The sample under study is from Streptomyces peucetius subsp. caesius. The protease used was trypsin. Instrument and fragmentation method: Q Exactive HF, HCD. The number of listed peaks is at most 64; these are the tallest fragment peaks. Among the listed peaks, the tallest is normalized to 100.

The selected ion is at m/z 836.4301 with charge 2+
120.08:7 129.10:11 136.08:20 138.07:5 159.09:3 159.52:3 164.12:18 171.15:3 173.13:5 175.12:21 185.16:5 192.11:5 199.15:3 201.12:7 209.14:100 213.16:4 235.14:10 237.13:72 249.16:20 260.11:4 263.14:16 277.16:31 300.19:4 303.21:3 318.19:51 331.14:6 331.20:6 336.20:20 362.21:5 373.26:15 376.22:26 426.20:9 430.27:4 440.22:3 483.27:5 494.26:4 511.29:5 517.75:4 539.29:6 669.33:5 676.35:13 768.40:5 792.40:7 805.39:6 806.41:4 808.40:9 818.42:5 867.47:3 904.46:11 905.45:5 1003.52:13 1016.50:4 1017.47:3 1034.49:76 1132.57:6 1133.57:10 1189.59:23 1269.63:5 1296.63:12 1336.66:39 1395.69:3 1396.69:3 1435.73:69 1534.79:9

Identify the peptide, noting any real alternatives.
HVVFGEVVEGMDVVR (prob. 0.99)

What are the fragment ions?
175.12 = y1 | 373.26 = y3 | 676.35 = y6 | 805.39 = y7 | 904.46 = y8 | 1003.52 = y9 | 1132.57 = y10 | 1189.59 = y11 | 1336.66 = y12 | 1435.73 = y13 | 1534.79 = y14 | 237.13 = b2 | 336.20 = b3 | 483.27 = b4 | 669.33 = b6 | 867.47 = b8 | 318.19 = b3-H2O | 209.14 = a2 | 171.15 = internal-VV-CO | 199.15 = internal-VV | 120.08 = imm(F)

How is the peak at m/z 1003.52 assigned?
It is y9 at m/z 1003.52: the last 9 residues (VVEGMDVVR), charge 1+.

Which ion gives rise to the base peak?
The signal at m/z 209.14 is annotated a2: the first 2 residues (HV), charge 1+, minus CO.